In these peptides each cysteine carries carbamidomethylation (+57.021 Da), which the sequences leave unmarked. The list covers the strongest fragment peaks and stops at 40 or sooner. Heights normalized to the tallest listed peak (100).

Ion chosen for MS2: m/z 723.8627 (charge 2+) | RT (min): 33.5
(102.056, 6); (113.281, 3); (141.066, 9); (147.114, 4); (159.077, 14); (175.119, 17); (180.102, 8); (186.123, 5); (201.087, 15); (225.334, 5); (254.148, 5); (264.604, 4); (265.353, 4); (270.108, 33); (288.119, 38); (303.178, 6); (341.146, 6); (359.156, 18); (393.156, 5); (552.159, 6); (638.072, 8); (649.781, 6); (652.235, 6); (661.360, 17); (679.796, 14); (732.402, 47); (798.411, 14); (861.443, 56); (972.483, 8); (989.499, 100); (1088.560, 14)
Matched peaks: {"175.119": "y1 +R", "303.178": "y2 +Q", "661.360": "y6", "732.402": "y7 +A", "861.443": "y8 +E", "989.499": "y9 +Q", "1088.560": "y10 +V", "159.077": "b2 +AS", "288.119": "b3 +E", "359.156": "b4 +A", "972.483": "y9-NH3", "141.066": "b2-H2O", "270.108": "b3-H2O", "341.146": "b4-H2O", "201.087": "internal EA", "102.056": "immonium E"}
Suggested sequence: ASEAVQEASSLAQR (confidence 0.99)
Molecular formula: C58H99N19O24
Calculated mass: 1445.7110 Da
Precursor mass error: -0.1 ppm
Share of listed intensity explained: 81%
Backbone bonds with an ion: 9 of 13
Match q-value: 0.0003
From protein: Chaperone protein ClpB (clpB, S6A8C1)
Observed mass: 1445.711 Da

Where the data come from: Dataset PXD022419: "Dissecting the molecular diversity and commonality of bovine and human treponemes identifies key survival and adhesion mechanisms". enzyme=trypsin. The mass spectrometer was Q Exactive.